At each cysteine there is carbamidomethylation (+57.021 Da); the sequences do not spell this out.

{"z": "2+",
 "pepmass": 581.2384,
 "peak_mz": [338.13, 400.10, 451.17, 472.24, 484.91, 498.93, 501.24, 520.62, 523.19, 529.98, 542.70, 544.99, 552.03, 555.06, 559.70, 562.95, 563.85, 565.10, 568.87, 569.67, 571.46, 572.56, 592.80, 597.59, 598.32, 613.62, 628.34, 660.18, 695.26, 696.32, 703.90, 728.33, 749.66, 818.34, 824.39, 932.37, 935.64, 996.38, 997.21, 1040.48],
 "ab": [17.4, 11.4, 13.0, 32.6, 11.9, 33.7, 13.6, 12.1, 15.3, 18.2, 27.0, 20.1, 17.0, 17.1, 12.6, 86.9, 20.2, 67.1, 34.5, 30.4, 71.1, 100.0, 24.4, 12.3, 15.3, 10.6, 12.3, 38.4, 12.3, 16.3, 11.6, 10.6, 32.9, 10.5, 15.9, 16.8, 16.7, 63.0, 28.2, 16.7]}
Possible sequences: {"HIAEEDEGDF": 0.90}
Modified residues: none; Chemical formula: C49H68N12O21; Error: +0.0 ppm; Protein match: PCI domain-containing protein (KP509_06G086700, A0A8T2URH1); Position in protein: 484-493; Neutral mass: 1160.462 Da
Peaks accounted for: 572.56 (precursor-H2O(2+)) | 996.38 (b9) | 498.93 (b9(2+)) | 997.21 (b9 13C) | 338.13 (y3) | 824.39 (b7) | 451.17 (b4) | 695.26 (b6)

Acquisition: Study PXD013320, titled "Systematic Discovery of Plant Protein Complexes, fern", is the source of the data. The sample is from Ceratopteris richardii. Experimental condition: run type: fraction series; material: frond extract; extract: native extract, size exclusion chromatography. Digestion was done with trypsin. The instrument in this experiment was Orbitrap Fusion. The fragment scans are low resolution (about ±0.5 m/z).